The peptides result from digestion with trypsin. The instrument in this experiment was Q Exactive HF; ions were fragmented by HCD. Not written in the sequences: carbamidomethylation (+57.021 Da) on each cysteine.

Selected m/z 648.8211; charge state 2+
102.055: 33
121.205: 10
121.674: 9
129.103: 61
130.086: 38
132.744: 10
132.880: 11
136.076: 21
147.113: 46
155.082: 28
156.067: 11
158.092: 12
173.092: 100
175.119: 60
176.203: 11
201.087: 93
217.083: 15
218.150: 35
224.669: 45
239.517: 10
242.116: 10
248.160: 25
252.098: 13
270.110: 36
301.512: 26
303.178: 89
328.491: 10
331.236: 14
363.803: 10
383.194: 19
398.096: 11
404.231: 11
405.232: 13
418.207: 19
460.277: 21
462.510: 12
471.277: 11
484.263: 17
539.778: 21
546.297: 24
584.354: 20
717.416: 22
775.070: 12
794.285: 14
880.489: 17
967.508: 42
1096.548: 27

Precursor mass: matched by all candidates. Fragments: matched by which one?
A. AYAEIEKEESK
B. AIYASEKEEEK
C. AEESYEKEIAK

Candidate C.

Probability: 0.99
Fragment matches: 102.06 (E immonium), 129.10 (y1-H2O), 130.09 (y1-NH3), 136.08 (Y immonium), 147.11 (y1), 173.09 (a2), 201.09 (b2), 217.08 (int(ES)), 218.15 (y2), 331.24 (y3), 460.28 (y4), 484.26 (y8 2+), 539.78 (y9-H2O 2+), 717.42 (y6), 880.49 (y7), 967.51 (y8), 1096.55 (y9)